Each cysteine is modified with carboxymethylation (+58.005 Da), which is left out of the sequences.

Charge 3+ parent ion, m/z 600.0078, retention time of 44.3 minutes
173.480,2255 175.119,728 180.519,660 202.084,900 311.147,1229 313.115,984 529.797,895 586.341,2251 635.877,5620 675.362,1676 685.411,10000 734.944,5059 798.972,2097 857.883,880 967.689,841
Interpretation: SNQVVVILNRPAFQGR (confident)
Molecular formula: C79H132N26O22 | Theoretical neutral mass: 1797.0009 Da | Mass error: +0.3 ppm | Matched intensity: 84% | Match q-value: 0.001 | Taxon: Mytilus edulis | Measured neutral mass: 1797.002 Da
Fragment matches: 175.119 = y1 +R | 675.362 = y6 | 529.797 = y9^2+ +LNR | 586.341 = y10^2+ +I | 635.877 = y11^2+ +V | 685.411 = y12^2+ +V | 734.944 = y13^2+ +V | 798.972 = y14^2+ +Q | 202.084 = b2 +SN | 313.115 = b3-NH3

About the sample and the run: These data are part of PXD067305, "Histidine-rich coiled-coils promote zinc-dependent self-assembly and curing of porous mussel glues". Source species: Mytilus edulis. Cleaved with trypsin. Recorded on Orbitrap Fusion.